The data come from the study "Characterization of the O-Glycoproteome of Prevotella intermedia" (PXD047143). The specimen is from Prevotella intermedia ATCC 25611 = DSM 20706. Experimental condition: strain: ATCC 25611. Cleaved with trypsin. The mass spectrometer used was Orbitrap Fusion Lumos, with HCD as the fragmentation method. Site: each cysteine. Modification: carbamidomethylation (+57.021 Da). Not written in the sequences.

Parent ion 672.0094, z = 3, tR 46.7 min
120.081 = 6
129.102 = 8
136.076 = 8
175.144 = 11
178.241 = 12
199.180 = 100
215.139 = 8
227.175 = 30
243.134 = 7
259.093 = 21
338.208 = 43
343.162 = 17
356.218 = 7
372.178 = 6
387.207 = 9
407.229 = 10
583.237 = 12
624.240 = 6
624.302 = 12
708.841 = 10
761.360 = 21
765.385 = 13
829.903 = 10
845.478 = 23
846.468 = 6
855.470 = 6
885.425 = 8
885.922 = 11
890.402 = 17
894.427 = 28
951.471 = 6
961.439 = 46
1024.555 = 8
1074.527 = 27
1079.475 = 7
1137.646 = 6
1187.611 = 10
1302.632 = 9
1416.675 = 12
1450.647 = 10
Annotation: -
ID: none found